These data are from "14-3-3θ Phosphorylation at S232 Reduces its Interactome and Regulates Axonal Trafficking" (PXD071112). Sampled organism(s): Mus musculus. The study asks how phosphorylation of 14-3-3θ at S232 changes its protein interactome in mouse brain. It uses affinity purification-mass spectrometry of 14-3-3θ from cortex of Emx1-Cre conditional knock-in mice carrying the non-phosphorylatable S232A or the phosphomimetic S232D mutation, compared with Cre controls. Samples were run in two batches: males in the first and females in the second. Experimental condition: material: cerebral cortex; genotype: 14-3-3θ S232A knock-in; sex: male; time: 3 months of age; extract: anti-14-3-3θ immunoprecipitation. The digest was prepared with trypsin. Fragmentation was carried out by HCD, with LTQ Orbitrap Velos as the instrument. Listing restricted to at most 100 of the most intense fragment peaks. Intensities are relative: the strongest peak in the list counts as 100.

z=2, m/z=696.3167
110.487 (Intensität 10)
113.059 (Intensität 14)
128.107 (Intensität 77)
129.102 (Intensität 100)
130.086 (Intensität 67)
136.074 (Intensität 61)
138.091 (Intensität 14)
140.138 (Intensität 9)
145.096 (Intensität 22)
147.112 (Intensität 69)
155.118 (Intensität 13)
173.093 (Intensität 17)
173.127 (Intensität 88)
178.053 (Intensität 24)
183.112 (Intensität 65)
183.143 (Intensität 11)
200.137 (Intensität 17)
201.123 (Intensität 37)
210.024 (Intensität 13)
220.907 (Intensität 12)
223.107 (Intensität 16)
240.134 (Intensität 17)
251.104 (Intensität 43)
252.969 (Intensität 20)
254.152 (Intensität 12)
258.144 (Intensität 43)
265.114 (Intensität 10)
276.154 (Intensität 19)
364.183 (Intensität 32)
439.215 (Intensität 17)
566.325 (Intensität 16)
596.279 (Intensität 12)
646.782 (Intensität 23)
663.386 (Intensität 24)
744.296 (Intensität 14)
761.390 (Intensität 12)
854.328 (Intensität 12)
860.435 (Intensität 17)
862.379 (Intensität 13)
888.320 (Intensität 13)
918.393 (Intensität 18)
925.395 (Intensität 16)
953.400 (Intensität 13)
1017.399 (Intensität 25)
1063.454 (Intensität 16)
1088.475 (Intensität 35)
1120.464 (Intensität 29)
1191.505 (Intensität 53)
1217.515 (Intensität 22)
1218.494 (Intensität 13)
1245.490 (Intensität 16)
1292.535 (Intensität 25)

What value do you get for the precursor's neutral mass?
In daltons, 1390.619, from (m/z − 1.00728) × 2.

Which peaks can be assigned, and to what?
ion	m/z
y1-H2O	129.102
y1-NH3	130.086
imm Y	136.074
int TA-CO	145.096
y1	147.112
int TA	173.093
a2	173.127
b2-H2O	183.112
b2	201.123
b3-H2O	254.152
y2-H2O	258.144
y2	276.154
y3	439.215
y9²⁺	596.279
y10²⁺	646.782
y5-H2O	744.296
y6	918.393
b8	953.400
y8	1120.464
y9	1191.505
a10	1217.515
b10	1245.490
y10	1292.535

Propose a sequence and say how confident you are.
VTASDRYC[+57.0215]YEK
Probability: 0.99

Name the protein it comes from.
Disintegrin and metalloproteinase domain-containing protein 22 (Adam22, Q9R1V6), residues 560 to 570.

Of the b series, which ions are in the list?
b2, b8 and b10.